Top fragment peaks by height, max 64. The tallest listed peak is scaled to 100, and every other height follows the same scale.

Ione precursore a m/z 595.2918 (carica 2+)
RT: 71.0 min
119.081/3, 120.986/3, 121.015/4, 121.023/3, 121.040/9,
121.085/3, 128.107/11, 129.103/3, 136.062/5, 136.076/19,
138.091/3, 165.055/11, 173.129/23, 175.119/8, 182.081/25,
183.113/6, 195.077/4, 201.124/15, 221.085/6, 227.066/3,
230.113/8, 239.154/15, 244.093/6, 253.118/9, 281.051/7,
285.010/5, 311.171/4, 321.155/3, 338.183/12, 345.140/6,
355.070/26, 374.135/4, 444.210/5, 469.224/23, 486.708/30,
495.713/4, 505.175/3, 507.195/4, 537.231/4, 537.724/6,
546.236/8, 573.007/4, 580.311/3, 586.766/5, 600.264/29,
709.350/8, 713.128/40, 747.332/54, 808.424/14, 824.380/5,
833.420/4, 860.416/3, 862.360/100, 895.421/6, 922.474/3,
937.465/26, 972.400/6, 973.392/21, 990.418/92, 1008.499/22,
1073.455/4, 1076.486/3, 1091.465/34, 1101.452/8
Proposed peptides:
- LSIEHEVEAY, confident, 99%
Modified residues: none
Precursor mass error: +2.3 ppm
Explained intensity: 26%
Bonds covered: 8 of 9
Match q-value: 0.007
Measured neutral mass: 1188.569 Da
Fragment annotation:
119.081/3 <n/a>, 120.986/3 <n/a>, 121.015/4 <n/a>, 121.023/3 <n/a>, 121.040/9 <n/a>,
121.085/3 <n/a>, 128.107/11 <n/a>, 129.103/3 <n/a>, 136.062/5 <n/a>, 136.076/19 <imm(Y)>,
138.091/3 <n/a>, 165.055/11 <n/a>, 173.129/23 <a2>, 175.119/8 <n/a>, 182.081/25 <y1>,
183.113/6 <b2-H2O>, 195.077/4 <n/a>, 201.124/15 <b2>, 221.085/6 <n/a>, 227.066/3 <n/a>,
230.113/8 <n/a>, 239.154/15 <n/a>, 244.093/6 <n/a>, 253.118/9 <y2>, 281.051/7 <n/a>,
285.010/5 <n/a>, 311.171/4 <n/a>, 321.155/3 <n/a>, 338.183/12 <n/a>, 345.140/6 <n/a>,
355.070/26 <n/a>, 374.135/4 <n/a>, 444.210/5 <n/a>, 469.224/23 <n/a>, 486.708/30 <n/a>,
495.713/4 <n/a>, 505.175/3 <n/a>, 507.195/4 <n/a>, 537.231/4 <n/a>, 537.724/6 <n/a>,
546.236/8 <n/a>, 573.007/4 <n/a>, 580.311/3 <b5>, 586.766/5 <n/a>, 600.264/29 <n/a>,
709.350/8 <b6>, 713.128/40 <n/a>, 747.332/54 <y6>, 808.424/14 <b7>, 824.380/5 <n/a>,
833.420/4 <n/a>, 860.416/3 <n/a>, 862.360/100 <n/a>, 895.421/6 <n/a>, 922.474/3 <n/a>,
937.465/26 <b8>, 972.400/6 <n/a>, 973.392/21 <n/a>, 990.418/92 <n/a>, 1008.499/22 <b9>,
1073.455/4 <n/a>, 1076.486/3 <y9>, 1091.465/34 <n/a>, 1101.452/8 <n/a>
Likely also present: VTQDFMMYR (2+), giving y1 at 175.119, y2 at 338.183, b4 at 444.210, y3 at 469.224, y4 at 600.264, y6 at 862.360, y7 at 990.418, y8 at 1091.465

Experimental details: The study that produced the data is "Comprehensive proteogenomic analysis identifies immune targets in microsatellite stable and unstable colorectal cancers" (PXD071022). Species of origin: Homo sapiens. Digestion enzyme: none used. These spectra were measured on Orbitrap Ascend.